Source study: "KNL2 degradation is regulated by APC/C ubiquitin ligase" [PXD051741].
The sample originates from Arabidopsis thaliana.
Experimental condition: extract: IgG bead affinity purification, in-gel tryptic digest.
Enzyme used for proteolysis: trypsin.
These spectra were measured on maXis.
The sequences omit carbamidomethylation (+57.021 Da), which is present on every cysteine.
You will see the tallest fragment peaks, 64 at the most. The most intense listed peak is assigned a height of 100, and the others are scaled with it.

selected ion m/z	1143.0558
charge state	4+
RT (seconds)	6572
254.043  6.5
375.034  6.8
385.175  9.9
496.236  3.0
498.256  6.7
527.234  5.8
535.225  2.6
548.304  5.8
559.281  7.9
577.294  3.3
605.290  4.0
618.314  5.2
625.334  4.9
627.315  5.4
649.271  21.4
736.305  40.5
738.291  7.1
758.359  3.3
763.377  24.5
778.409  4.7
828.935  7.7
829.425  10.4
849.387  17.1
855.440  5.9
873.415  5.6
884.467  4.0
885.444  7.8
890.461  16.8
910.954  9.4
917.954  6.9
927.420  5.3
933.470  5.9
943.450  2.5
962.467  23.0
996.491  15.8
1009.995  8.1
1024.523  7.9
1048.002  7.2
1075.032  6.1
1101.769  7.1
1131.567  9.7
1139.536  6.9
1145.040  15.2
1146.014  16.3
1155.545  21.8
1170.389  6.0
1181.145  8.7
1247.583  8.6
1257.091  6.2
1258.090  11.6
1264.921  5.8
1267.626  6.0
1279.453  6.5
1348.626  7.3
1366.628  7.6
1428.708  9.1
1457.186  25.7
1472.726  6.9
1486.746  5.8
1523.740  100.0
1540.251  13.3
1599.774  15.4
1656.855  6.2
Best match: [+42.0106]-LDNLQQEIDFLTALYQAELSQMQTQISETNVILSMDNNR
Estimated probability: 35%
Matched peaks: 649.27 (y5+) | 736.31 (y6+) | 849.39 (y7+) | 962.47 (y8+) | 917.95 (y16++) | 1457.19 (y25++) | 1599.77 (y28++) | 385.18 (b3+) | 498.26 (b4+) | 996.49 (b8+) | 1472.73 (b12+) | 1656.86 (b14+) | 1540.25 (y27-H2O++) | 1523.74 (precursor+++)